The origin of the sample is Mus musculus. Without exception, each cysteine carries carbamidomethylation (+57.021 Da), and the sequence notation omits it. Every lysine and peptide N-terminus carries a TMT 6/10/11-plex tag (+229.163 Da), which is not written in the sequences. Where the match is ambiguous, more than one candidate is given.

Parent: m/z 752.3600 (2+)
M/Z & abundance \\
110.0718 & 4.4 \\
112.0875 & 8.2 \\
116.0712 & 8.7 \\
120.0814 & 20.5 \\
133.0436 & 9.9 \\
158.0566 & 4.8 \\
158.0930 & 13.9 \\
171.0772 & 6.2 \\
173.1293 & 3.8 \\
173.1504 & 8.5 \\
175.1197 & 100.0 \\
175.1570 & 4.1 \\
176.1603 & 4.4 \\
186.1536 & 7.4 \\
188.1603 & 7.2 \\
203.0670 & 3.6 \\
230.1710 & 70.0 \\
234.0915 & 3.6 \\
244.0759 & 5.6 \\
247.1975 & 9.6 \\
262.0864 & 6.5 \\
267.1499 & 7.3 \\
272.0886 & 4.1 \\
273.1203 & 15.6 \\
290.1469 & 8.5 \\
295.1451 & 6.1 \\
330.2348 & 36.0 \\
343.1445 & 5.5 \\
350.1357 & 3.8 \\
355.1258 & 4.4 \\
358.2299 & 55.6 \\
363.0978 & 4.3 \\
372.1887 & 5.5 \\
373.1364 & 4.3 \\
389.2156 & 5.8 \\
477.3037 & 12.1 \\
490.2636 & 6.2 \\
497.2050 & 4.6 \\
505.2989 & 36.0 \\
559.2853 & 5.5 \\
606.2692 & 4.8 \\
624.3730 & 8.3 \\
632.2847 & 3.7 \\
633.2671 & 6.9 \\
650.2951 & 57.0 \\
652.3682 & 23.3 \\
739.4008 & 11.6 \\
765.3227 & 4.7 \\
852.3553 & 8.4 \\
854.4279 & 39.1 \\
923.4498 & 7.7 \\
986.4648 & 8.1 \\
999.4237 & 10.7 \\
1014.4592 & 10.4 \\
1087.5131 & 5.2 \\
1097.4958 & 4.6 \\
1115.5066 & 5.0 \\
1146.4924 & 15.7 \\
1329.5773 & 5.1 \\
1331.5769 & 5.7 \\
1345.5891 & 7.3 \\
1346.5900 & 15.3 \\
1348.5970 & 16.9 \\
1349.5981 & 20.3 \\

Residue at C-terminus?
R = arginine.

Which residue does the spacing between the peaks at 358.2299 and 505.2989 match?
It works out to 147.0690, which fits phenylalanine (F) (residue mass 147.0684).

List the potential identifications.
{"QFFSN[Deamidated]CTVDR": 0.99}

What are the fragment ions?
112.0875 [imm R-NH3] | 120.0814 [imm F] | 133.0436 [imm C(cam)] | 158.0930 [y_1-NH3] | 175.1197 [y_1] | 203.0670 [internal SN[Deamidated]] | 230.1710 [tag ion] | 234.0915 [internal CT-CO] | 244.0759 [internal CT-H2O] | 262.0864 [internal CT] | 267.1499 [internal FF-CO] | 273.1203 [y_2-NH3] | 290.1469 [y_2] | 295.1451 [internal FF] | 330.2348 [a_1] | 350.1357 [internal FSN[Deamidated]] | 358.2299 [b_1] | 363.0978 [internal SN[Deamidated]C] | 372.1887 [y_3-NH3] | 389.2156 [y_3] | 477.3037 [a_2] | 490.2636 [y_4] | 497.2050 [internal FFSN[Deamidated]] | 505.2989 [b_2] | 624.3730 [a_3] | 632.2847 [y_5-H2O] | 633.2671 [y_5-NH3] | 650.2951 [y_5] | 652.3682 [b_3] | 739.4008 [b_4] | 765.3227 [y_6] | 852.3553 [y_7] | 854.4279 [b_5] | 986.4648 [a_6] | 999.4237 [y_8] | 1014.4592 [b_6] | 1087.5131 [a_7] | 1097.4958 [b_7-H2O] | 1115.5066 [b_7] | 1146.4924 [y_9]

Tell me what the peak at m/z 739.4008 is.
m/z 739.4008 is b_4: the first 4 residues (QFFS), charge 1+.

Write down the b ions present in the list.
b1, b2, b3, b4, b5, b6 and b7.